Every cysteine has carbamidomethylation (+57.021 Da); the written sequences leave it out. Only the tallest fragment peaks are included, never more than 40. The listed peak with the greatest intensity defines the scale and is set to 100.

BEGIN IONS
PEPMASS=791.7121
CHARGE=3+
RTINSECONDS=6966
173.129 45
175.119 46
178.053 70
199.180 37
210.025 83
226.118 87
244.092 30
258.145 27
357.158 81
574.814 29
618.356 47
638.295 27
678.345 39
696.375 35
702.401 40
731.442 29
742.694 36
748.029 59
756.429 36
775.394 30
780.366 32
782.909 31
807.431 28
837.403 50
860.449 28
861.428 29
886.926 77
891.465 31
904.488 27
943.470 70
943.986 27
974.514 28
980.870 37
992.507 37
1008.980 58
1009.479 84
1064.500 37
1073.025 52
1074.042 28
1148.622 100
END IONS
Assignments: y2-H2O 258.15 | b3 357.16 | y17+++ 748.03 | y11++ 780.37 | y12++ 837.40 | y6 861.43 | y13++ 886.93 | y14++ 943.47 | y15++ 1008.98 | y15++ isotope 1009.48 | y16-NH3++ 1064.50 | y16++ 1073.03
Shortlist:
1. MPQMIVNWQQQQRENWEK (prob. 90%)
Modified residues: none; Calculated monoisotopic mass: 2372.1154 Da; Precursor mass error: -0.4 ppm; Explained intensity: 36%; From protein: Large ribosomal subunit protein mL64 (GADD45GIP1, Q8TAE8); Taxon: Homo sapiens; Neutral mass: 2372.114 Da

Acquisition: Species in the dataset: Homo sapiens and Mus musculus. Enzyme: trypsin. Spectrometer: Q Exactive.